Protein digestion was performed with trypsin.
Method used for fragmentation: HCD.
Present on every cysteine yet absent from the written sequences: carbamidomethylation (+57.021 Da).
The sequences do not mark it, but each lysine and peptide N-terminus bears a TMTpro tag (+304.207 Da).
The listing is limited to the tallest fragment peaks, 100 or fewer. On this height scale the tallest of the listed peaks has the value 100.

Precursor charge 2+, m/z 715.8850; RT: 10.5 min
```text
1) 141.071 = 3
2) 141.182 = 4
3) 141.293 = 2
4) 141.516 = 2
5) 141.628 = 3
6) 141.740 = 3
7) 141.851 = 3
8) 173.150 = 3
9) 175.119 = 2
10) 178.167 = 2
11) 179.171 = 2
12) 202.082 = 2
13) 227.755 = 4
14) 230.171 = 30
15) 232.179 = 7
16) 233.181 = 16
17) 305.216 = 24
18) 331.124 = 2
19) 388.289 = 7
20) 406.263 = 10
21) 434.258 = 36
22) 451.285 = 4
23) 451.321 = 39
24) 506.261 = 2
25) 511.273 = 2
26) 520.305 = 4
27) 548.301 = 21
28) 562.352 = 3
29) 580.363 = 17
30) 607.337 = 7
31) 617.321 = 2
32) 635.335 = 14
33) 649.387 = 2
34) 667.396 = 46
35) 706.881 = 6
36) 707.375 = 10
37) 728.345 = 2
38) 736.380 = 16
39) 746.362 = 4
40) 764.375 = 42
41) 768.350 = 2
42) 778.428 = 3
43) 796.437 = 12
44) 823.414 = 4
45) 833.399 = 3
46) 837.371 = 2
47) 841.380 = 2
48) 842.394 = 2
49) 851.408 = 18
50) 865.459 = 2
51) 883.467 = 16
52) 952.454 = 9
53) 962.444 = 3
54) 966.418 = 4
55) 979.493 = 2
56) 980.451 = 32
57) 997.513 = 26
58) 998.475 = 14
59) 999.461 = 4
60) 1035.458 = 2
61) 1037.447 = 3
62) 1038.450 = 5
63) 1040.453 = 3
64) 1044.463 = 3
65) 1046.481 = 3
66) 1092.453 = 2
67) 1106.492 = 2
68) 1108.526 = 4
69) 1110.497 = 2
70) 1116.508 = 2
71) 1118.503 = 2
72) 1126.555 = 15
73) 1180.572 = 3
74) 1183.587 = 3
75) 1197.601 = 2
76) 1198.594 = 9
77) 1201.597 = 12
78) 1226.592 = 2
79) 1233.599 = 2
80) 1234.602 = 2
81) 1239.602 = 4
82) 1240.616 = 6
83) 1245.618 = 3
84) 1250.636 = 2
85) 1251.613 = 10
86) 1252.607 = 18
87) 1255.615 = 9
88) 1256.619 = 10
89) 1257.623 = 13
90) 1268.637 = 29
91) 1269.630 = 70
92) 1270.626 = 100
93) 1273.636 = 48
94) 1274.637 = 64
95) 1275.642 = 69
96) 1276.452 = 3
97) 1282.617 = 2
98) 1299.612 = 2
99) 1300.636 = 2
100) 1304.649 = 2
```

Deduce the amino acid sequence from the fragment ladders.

The 2+ precursor ion, m/z 715.8850, has neutral mass 1429.755 Da.

y ladder (C-terminus first), start = water + proton (19.018):
y1 451.321: +432.303 = K(+304.21)
y2 580.363: +129.042 = E
y3 667.396: +87.033 = S
y4 796.437: +129.041 = E
y5 883.467: +87.030 = S
y6 997.513: +114.046 = N
How far from the last y ion to MH+? 433.25 = E with the terminal +304.21

The b series is read from the N-terminus and starts from a proton (1.007):
b1 434.258: +433.251 = E with the terminal +304.21
b2 548.301: +114.043 = N
b3 635.335: +87.034 = S
b4 764.375: +129.040 = E
b5 851.408: +87.033 = S
b6 980.451: +129.043 = E
Delta mass, final b ion to full peptide (MH+ minus water): 432.30 = K(+304.21)

The matched sequence, ENSESEK, has a theoretical mass of 1429.755 Da.

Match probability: 0.99
Fragment annotation: 667.396 y(3); 764.375 b(4); 451.321 y(1); 434.258 b(1); 980.451 b(6); 997.513 y(6); 305.216 intact tag; 548.301 b(2); 851.408 b(5); 580.363 y(2); 883.467 y(5); 736.380 a(4); 635.335 b(3); 796.437 y(4); 406.263 a(1); 707.375 parent-NH3^2+; 952.454 a(6); 607.337 a(3); 706.881 parent-H2O^2+; 520.305 a(2); 823.414 a(5); 746.362 b(4)-H2O; 962.444 b(6)-H2O; 833.399 b(5)-H2O; 778.428 y(4)-H2O; 562.352 y(2)-H2O; 331.124 NSE internal; 865.459 y(5)-H2O; 649.387 y(3)-H2O; 617.321 b(3)-H2O